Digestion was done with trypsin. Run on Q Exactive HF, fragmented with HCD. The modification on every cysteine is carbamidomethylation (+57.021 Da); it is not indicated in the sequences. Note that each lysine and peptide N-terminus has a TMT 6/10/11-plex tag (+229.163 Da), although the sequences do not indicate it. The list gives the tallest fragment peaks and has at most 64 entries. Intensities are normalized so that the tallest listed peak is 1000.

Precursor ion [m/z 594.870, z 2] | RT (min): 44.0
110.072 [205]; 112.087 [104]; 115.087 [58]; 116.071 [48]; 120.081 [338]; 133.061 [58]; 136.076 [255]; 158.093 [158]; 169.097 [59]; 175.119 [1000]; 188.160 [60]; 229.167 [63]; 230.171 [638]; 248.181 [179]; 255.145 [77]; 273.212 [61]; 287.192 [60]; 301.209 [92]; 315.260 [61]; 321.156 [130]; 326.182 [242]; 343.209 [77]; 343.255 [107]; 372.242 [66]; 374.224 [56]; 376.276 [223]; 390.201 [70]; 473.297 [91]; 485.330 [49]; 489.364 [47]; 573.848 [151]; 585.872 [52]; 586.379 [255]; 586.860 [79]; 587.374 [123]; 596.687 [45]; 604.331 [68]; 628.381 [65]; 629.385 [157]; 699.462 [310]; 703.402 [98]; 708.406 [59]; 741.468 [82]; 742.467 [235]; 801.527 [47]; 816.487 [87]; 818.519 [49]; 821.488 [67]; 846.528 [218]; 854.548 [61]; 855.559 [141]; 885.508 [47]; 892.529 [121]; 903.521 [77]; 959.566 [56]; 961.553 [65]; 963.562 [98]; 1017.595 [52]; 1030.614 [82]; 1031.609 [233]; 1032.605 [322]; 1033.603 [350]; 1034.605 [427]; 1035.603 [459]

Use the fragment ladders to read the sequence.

At charge 2+, a precursor m/z of 594.870 gives a neutral mass of 1187.725 Da.

Stepping through the b ions from the N-terminus, beginning from a proton (1.007):
b1 287.192: +286.185 = G with the terminal +229.16
b2 374.224: +87.032 = S
b3 473.297: +99.073 = V
b4 586.379: +113.082 = L/I
b5 699.462: +113.083 = L/I
b6 846.528: +147.066 = F
The whole peptide (MH+ - H2O) lies 324.19 above the last b ion, matching unidentified residues

Sequence with mass gaps: GSVLLF{324.19}. Each L may be isoleucine.

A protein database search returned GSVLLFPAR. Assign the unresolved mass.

324.19 = PAR (calculated 324.191)
The peptide's calculated mass is 1187.723 Da.

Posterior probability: 99%
Peaks accounted for: 175.119 is y1; 230.171 is tag ion; 120.081 is imm F; 699.462 is b5; 586.379 is b4; 326.182 is y3-NH3; 846.528 is b6; 158.093 is y1-NH3; 112.087 is imm R-NH3; 473.297 is b3; 343.209 is y3; 287.192 is b1; 374.224 is b2